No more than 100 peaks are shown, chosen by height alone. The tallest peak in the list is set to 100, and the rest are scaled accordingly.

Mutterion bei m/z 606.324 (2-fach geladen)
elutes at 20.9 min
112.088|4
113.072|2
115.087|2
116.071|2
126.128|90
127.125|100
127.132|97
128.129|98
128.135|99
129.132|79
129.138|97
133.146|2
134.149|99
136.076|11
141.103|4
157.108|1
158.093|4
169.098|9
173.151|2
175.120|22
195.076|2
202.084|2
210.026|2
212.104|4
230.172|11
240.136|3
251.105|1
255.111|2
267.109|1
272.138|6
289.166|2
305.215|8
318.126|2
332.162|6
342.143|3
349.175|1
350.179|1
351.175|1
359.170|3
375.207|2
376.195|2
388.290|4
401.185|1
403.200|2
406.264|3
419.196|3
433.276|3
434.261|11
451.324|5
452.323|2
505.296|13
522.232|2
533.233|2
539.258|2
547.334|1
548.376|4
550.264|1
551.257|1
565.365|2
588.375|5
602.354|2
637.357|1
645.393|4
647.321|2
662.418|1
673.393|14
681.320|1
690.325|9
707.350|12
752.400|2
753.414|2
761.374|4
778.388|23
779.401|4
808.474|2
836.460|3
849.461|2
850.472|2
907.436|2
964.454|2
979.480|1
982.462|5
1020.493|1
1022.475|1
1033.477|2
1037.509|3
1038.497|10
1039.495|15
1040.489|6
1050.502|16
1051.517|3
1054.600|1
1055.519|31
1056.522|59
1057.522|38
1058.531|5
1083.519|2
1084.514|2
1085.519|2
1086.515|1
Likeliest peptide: (+304.21)-EAPAYSNR, 0.99
Modifications: a TMTpro tag on the N-terminus
Calculated mass: 1210.6267 Da
Matched intensity: 75%
Bonds covered: 7 of 7
Taxon: Mus musculus
Marked peaks: [(112.088, "Imm-R-NH3"), (126.128, "reporter ion"), (127.125, "reporter ion"), (127.132, "reporter ion"), (128.129, "reporter ion"), (128.135, "reporter ion"), (129.132, "reporter ion"), (129.138, "reporter ion"), (133.146, "reporter ion"), (134.149, "reporter ion"), (136.076, "Imm-Y"), (157.108, "y1-H2O"), (158.093, "y1-NH3"), (175.120, "y1"), (240.136, "int(APA)"), (272.138, "y2-NH3"), (289.166, "y2"), (305.215, "intact tag"), (332.162, "int(PAY)"), (359.170, "y3-NH3"), (376.195, "y3"), (403.200, "int(APAY)"), (406.264, "a1"), (419.196, "int(PAYS)"), (434.261, "b1"), (505.296, "b2"), (522.232, "y4-NH3"), (539.258, "y4"), (602.354, "b3"), (645.393, "a4"), (673.393, "b4"), (690.325, "y6-NH3"), (707.350, "y6"), (761.374, "y7-NH3"), (778.388, "y7"), (836.460, "b5"), (1020.493, "b7-NH3"), (1037.509, "b7")]

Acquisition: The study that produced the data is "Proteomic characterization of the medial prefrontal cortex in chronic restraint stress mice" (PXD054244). Organism(s): Mus musculus. Digestion of the proteins employed trypsin. Recorded on Orbitrap Fusion Lumos.